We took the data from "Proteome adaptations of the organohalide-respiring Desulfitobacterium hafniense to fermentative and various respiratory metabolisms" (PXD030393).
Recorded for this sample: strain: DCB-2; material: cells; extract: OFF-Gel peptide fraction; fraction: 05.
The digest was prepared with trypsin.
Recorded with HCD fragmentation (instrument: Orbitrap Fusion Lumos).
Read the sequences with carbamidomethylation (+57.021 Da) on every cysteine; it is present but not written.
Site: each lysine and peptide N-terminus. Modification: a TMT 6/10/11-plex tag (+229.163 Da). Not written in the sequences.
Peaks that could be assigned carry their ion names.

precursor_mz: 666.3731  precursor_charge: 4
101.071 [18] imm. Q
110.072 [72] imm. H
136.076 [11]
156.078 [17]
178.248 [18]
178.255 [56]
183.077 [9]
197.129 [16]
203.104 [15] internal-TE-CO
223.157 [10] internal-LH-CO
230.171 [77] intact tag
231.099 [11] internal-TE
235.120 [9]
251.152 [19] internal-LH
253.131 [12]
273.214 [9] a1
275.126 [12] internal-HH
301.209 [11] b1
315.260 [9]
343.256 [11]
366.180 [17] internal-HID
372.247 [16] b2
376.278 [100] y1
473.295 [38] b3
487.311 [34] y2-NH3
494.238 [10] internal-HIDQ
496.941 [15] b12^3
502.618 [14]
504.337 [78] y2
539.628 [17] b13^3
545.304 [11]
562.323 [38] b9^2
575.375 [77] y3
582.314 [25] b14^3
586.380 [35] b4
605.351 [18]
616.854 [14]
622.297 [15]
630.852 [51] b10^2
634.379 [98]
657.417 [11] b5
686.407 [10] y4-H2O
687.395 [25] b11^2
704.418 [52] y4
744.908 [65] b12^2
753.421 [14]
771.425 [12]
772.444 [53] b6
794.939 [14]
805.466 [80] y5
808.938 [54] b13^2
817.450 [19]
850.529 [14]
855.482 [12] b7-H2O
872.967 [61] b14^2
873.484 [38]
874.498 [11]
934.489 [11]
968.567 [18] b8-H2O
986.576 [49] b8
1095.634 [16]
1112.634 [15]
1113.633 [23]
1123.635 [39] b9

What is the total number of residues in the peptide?
Its length is 20 residues.

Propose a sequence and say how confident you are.
AATLADTLHHIDQQITEAQK
Match confidence: 99%